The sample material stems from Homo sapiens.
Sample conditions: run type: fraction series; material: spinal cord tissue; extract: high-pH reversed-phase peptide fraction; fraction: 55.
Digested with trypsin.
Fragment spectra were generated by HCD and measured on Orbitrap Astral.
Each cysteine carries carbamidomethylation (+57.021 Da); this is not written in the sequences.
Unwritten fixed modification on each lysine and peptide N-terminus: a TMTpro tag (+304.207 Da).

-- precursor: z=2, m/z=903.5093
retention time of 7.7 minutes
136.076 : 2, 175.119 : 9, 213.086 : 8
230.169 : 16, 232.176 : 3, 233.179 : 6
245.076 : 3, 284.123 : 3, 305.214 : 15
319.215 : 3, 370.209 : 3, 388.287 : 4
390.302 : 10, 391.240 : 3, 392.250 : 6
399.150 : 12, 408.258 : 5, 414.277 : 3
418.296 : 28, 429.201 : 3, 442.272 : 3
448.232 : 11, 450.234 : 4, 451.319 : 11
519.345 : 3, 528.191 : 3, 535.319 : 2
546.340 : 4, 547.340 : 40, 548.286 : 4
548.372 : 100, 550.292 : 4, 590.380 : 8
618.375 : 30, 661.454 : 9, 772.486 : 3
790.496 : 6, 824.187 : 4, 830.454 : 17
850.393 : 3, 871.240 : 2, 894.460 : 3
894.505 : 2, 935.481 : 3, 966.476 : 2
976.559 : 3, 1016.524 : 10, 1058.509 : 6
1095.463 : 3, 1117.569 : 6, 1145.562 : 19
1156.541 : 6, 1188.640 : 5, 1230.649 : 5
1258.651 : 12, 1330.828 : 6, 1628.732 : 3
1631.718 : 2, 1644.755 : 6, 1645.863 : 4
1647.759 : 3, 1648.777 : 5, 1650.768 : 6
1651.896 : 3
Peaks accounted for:
* 451.319 = y1 +K
* 548.372 = y2 +P
* 661.454 = y3 +L
* 790.496 = y4 +E
* 976.559 = y6 +AD
* 1188.640 = y8 +PD
* 418.296 = b1 +L
* 547.340 = b2 +E
* 618.375 = b3 +A
* 830.454 = b5 +PD
* 1016.524 = b7 +AD
* 1145.562 = b8 +E
* 1258.651 = b9 +L
* 772.486 = y4-H2O
* 390.302 = a1
* 519.345 = a2
* 590.380 = a3
* 1117.569 = a8
* 1230.649 = a9
* 894.505 = p-H2O 2+
* 213.086 = int. PD
* 245.076 = int. DE
* 284.123 = int. APD
* 399.150 = int. PDAD
* 528.191 = int. PDADE
* 305.214 = whole tag
Suggested sequence: LEAPDADELPK
Reliability: very high
Modified residues: only the fixed ones; Theoretical neutral mass: 1805.0068 Da; Mass error: -1.5 ppm; Share of listed intensity explained: 69%; Cleavages seen: 8 of 10; Precursor neutral mass: 1805.004 Da